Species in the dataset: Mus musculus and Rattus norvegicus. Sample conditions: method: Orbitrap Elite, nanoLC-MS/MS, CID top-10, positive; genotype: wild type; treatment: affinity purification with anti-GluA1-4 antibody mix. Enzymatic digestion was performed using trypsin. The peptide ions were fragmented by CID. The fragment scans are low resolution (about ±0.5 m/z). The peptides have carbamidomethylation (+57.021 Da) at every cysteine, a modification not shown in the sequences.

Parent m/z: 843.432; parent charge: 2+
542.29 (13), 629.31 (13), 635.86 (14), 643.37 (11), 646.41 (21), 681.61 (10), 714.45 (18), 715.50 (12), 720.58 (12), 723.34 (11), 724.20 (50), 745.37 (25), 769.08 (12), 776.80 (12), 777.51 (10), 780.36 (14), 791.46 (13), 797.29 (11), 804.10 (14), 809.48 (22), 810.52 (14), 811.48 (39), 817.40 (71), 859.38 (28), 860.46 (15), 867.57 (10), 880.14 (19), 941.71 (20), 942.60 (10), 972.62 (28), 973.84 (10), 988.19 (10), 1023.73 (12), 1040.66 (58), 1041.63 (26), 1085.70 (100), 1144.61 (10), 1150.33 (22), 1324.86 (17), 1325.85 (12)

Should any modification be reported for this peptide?
No, there is none to report.

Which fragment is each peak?
646.41 y6 | 745.37 y7 | 859.38 y8 | 972.62 y9 | 1144.61 y11 | 542.29 b4 | 643.37 b5 | 714.45 b6 | 941.71 b8 | 1040.66 b9 | 1324.86 b12 | 629.31 y6-NH3 | 809.48 b7-H2O | 1023.73 b9-NH3 | 860.46 y8 iso1 | 942.60 b8 iso1 | 1041.63 b9 iso1 | 1325.85 b12 iso1

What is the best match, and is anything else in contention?
KWQVTAINVGNINND
Certainty: confident, 99%

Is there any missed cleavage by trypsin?
Yes; the enzyme missed 1, after K1.

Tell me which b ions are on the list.
b4, b5, b6, b8, b9 and b12.

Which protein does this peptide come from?
Glutamate receptor 2 (Gria2, P23819, Mus musculus), residues 172 to 186 (shared; other genes: 1).